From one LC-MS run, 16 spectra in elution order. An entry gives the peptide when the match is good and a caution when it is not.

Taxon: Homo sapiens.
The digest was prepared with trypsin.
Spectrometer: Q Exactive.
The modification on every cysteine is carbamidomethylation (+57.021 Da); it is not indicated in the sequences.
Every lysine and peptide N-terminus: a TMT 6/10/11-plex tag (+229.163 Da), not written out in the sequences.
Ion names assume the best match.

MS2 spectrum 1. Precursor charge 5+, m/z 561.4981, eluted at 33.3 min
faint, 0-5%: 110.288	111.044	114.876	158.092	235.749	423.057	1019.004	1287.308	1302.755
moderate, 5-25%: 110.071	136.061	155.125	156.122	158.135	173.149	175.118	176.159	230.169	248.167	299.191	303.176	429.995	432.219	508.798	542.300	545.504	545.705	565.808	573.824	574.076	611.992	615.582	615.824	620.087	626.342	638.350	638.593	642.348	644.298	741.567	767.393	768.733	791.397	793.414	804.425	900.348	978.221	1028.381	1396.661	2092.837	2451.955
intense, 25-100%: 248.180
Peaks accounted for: none
Candidates, best first: unknown

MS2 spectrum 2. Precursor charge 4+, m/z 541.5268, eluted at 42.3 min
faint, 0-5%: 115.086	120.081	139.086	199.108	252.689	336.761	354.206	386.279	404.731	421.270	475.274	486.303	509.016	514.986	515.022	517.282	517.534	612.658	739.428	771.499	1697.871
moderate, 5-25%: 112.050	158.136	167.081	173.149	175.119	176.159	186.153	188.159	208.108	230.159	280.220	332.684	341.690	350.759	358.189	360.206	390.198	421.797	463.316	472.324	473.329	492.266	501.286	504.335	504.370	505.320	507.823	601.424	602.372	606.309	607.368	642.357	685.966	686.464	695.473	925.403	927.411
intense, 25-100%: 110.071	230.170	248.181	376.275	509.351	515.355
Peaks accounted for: none
Candidates, best first: no peptide assigned

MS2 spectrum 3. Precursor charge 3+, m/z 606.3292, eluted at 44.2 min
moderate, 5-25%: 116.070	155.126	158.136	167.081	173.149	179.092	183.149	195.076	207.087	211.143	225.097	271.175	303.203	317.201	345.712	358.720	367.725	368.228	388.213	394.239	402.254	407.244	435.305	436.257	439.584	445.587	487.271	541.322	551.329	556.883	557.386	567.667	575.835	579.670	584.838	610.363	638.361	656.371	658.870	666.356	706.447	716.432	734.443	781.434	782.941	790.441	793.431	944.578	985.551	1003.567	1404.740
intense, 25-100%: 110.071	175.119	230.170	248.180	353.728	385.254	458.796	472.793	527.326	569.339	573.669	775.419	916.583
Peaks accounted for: y1 = 175.119, y3 = 385.254, y6 = 656.371, b1 = 317.201, y2-NH3 = 271.175, y3-NH3 = 368.228, y6-H2O = 638.361, precursor-H3PO4 3+ = 573.669, cleaved tag = 230.170
Candidates, best first:
1. SPY[Phospho]KFPSSPLR, probability 20%
2. SPYKFPSS[Phospho]PLR, probability 10%
3. SPYKFS[Phospho]PSPLR, probability 5%

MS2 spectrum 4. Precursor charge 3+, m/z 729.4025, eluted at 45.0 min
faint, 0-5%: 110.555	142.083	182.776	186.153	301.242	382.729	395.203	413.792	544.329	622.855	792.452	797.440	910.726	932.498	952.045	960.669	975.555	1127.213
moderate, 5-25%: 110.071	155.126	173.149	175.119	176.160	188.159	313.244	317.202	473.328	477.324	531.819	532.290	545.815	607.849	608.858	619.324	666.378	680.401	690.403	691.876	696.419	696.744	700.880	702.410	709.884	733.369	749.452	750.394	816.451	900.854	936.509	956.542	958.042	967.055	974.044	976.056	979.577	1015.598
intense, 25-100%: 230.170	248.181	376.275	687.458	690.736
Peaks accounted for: none
Candidates, best first: no peptide assigned

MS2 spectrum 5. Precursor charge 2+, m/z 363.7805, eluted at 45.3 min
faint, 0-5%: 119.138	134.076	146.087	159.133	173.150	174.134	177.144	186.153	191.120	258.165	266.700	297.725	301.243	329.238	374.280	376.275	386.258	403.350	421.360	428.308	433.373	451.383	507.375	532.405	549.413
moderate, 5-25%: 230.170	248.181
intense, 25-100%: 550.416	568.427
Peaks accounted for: none
Candidates, best first: no peptide assigned

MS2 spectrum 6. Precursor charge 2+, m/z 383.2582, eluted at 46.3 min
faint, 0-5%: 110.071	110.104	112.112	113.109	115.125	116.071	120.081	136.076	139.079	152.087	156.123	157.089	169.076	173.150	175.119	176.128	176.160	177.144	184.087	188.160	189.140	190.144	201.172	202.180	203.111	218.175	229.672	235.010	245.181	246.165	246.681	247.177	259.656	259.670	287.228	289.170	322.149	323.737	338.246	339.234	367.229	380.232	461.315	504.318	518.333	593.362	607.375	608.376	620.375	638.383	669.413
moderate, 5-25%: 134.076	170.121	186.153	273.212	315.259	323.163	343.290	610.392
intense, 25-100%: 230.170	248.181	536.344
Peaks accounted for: none
Candidates, best first: unassigned

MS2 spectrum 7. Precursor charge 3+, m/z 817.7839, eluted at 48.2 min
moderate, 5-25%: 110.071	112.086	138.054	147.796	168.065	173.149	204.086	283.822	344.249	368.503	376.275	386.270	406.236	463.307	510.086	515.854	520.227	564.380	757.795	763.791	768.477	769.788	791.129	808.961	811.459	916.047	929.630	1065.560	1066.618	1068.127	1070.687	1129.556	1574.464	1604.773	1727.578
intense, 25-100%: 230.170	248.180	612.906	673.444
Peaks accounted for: none
Candidates, best first: no peptide assigned

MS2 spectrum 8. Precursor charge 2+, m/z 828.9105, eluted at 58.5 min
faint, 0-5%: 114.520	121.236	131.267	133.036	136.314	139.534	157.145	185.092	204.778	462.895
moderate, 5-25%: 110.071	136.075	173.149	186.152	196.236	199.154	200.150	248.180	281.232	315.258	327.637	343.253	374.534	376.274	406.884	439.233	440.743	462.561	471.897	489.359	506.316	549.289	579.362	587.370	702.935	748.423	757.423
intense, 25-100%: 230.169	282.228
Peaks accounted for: y1 = 376.274, y3 = 587.370, b1 = 343.253, b2 = 506.316, a1 = 315.258, Y immonium = 136.075, cleaved tag = 230.169
Candidates, best first:
1. IYSYM[Oxidation]S[Phospho]PNK, probability 20%
2. IYS[Phospho]YM[Oxidation]SPNK, probability 10%
3. IYSY[Phospho]M[Oxidation]SPNK, probability 5%

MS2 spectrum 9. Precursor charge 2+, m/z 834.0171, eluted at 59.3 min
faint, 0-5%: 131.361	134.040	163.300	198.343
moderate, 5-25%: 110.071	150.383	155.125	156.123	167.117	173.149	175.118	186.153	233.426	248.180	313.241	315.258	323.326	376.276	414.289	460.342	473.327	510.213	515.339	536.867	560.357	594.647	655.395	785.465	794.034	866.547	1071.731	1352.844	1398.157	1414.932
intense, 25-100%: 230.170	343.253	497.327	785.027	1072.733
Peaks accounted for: none
Candidates, best first: no reliable match

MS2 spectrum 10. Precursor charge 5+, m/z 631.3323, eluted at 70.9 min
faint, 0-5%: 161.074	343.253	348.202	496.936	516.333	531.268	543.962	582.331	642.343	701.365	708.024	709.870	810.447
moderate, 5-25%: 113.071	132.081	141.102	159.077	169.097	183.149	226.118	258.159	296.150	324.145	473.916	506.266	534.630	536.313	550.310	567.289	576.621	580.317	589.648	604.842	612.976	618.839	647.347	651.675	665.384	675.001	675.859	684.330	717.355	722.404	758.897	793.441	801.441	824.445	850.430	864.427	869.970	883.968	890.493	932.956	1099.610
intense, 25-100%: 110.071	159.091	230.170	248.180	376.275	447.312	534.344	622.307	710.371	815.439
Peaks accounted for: none
Candidates, best first: unidentified

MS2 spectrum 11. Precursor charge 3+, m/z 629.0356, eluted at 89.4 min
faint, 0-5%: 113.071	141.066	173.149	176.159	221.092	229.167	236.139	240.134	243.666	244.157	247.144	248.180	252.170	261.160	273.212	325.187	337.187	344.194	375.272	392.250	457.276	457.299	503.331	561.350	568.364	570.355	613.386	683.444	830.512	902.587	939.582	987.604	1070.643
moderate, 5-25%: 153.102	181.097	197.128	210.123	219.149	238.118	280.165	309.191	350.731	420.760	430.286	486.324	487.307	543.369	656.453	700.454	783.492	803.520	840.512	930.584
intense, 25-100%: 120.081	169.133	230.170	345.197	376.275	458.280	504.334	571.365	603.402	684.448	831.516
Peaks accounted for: none
Candidates, best first: no peptide assigned

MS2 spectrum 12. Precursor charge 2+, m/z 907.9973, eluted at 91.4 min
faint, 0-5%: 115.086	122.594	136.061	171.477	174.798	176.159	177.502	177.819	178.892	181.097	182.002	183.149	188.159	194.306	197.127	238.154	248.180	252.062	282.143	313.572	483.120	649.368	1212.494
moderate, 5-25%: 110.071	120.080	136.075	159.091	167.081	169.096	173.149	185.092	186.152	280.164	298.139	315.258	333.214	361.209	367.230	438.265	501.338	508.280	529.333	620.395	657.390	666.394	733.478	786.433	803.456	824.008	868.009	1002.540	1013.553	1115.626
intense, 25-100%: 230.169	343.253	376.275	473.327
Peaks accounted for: none
Candidates, best first: none found

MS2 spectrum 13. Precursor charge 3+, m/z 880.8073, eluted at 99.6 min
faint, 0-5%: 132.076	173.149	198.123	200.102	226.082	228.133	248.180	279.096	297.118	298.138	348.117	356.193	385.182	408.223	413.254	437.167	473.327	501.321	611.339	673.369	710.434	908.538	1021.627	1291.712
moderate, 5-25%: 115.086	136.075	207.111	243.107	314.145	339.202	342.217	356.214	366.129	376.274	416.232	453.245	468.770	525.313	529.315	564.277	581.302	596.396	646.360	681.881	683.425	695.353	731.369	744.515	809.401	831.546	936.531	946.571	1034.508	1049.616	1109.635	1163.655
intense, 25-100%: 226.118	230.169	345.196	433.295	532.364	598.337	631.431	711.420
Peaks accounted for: none
Candidates, best first: unknown

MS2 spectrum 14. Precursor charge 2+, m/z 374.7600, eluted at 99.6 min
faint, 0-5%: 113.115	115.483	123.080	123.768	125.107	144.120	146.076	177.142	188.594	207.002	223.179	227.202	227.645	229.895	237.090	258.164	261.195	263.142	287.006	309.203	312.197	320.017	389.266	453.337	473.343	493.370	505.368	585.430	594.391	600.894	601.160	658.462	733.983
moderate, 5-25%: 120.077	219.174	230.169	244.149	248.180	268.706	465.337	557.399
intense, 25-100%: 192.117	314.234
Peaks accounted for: none
Candidates, best first: unknown

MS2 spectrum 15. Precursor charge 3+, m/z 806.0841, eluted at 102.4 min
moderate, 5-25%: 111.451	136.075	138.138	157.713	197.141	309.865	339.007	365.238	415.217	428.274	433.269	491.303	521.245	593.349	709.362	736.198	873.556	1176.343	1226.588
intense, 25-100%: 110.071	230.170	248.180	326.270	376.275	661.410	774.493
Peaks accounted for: none
Candidates, best first: none found

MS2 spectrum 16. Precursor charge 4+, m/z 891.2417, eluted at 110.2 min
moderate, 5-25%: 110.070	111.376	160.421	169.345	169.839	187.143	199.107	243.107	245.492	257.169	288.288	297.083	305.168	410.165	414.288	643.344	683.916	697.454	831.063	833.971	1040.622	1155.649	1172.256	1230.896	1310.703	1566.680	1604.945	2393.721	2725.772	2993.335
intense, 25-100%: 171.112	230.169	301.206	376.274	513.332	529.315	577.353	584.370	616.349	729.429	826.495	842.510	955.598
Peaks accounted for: none
Candidates, best first: unassigned